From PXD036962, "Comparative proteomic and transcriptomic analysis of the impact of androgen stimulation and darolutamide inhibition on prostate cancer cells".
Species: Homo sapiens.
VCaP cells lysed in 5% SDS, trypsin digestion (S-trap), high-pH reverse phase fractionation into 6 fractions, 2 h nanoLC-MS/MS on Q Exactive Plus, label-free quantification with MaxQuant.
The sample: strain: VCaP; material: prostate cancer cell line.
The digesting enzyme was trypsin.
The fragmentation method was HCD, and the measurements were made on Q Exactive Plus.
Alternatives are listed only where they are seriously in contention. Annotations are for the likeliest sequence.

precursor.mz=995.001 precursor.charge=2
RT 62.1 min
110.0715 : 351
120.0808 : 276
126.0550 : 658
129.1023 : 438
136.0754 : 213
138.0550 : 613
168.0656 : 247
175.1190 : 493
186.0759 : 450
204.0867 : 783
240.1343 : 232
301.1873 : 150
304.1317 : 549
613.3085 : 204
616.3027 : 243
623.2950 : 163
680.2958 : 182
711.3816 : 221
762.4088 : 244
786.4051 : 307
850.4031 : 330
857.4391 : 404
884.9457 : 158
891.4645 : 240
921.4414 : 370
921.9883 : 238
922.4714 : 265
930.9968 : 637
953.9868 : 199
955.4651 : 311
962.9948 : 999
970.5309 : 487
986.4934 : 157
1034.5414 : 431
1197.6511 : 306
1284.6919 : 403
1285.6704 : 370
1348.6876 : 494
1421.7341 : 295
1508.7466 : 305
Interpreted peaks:
110.0715 imm(H)
129.1023 a2
175.1190 y1
240.1343 b3-CH4SO
304.1317 b3
616.3027 y6-CH4SO
623.2950 b6-H2O
680.2958 y6
786.4051 y8-CH4SO
850.4031 y8
891.4645 b9-CH4SO
921.4414 y9
955.4651 b9
962.9948 p-CH4SO++
970.5309 y10-CH4SO
986.4934 p-NH3++
1034.5414 y10
1197.6511 y12-CH4SO
1284.6919 y13-CH4SO
1348.6876 y13
Match: GVM(+15.99)ISHSNIIAGITGM(+15.99)AER, 0.90
Elemental formula: C82H141N25O28S2; Monoisotopic mass: 1987.9819 Da; Backbone bonds with an ion: 7 of 18; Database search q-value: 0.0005; Protein match: Fatty acid CoA ligase Acsl3 (ACSL3, O95573); Neutral mass: 1987.987 Da; Order taken from the database: G1-M3, I4-H6, S7-I9, G12-I13, T14-E18